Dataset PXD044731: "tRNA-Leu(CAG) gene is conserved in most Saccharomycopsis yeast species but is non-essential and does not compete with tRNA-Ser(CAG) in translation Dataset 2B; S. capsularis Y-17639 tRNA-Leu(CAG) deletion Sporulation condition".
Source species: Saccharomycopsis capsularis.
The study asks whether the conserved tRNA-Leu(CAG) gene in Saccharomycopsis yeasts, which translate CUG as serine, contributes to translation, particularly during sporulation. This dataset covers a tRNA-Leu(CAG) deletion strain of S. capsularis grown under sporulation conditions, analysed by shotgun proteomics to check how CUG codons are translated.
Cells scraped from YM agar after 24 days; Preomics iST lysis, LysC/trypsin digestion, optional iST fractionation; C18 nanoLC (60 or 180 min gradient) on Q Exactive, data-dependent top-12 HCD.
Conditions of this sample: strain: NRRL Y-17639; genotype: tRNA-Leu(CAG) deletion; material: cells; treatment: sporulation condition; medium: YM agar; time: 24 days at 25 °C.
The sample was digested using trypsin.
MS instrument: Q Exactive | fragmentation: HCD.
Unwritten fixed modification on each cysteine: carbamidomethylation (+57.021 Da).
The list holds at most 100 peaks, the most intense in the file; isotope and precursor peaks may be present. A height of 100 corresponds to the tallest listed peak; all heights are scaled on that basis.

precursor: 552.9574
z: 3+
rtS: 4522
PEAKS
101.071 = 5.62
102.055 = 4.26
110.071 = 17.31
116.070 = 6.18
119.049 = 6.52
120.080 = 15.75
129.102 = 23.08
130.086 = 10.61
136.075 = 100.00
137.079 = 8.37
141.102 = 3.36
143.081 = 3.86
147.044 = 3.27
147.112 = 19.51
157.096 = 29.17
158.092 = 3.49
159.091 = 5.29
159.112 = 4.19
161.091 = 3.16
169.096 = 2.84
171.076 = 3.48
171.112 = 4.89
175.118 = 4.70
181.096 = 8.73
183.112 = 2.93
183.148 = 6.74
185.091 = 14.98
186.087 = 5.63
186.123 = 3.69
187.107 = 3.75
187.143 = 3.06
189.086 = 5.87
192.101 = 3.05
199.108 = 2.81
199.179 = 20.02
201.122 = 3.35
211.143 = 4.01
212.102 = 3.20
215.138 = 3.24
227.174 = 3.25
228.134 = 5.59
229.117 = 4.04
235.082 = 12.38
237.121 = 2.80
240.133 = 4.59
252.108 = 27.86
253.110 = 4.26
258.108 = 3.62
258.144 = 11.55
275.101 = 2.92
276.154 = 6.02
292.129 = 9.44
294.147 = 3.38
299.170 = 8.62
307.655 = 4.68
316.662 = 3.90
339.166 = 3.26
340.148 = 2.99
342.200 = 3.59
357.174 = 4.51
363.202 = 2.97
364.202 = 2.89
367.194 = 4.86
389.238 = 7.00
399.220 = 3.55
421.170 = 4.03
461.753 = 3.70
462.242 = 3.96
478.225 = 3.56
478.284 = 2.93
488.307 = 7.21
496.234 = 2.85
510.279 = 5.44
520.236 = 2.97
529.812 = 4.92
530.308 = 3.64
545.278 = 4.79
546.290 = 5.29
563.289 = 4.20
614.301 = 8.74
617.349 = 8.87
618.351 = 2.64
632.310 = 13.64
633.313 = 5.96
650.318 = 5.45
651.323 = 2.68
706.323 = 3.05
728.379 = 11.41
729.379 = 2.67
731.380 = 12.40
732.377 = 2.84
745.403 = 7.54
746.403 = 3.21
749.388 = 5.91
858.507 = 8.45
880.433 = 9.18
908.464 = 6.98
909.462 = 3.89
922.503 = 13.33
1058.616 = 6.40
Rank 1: NHPITSVYQEVIEK
P(correct): 0.99
Modifications: none
Elemental formula: C74H117N19O24
Calculated mass: 1655.8519 Da
Error: -0.9 ppm
Explained intensity: 62%
Cleavages seen: 11 of 13
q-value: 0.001
Protein: Eukaryotic translation initiation factor 3 subunit E (INT6, A0AAV5QUE9)
Neutral mass: 1655.850 Da
Peak assignments: y(1) = 147.112 | y(2) = 276.154 | y(3) = 389.238 | y(4) = 488.307 | y(5) = 617.349 | y(6) = 745.403 | y(7) = 908.464 | b(2) = 252.108 | b(4) = 462.242 | b(5) = 563.289 | b(6) = 650.318 | b(7) = 749.388 | y(1)-H2O = 129.102 | y(1)-NH3 = 130.086 | y(2)-H2O = 258.144 | y(6)-NH3 = 728.379 | b(2)-NH3 = 235.082 | b(5)-H2O = 545.278 | b(6)-H2O = 632.310 | b(6)-H2O^2 = 316.662 | b(7)-H2O = 731.380 | int SV-CO = 159.112 | int TS-CO = 161.091 | int SV-H2O = 169.096 | int TS-H2O = 171.076 | int PI-CO = 183.148 | int SV = 187.107 | int IT-CO = 187.143 | int TS = 189.086 | int EV-CO = 201.122 | int PI = 211.143 | int IT = 215.138 | int EV = 229.117 | int QE = 258.108 | int YQ = 292.129 | int QEV-H2O = 339.166 | int EVI = 342.200 | int QEV = 357.174 | int PITS = 399.220 | int YQE = 421.170 | int SVYQ = 478.225 | int VYQE = 520.236 | Q immonium = 101.071 | E immonium = 102.055 | H immonium = 110.071 | Y immonium = 136.075 | Y immonium 13C = 137.079 | b(2) 13C = 253.110 | y(5) 13C = 618.351 | b(6)-H2O 13C = 633.313 | b(6) 13C = 651.323 | y(6)-NH3 13C = 729.379 | b(7)-H2O 13C = 732.377 | y(6) 13C = 746.403 | y(7) 13C = 909.462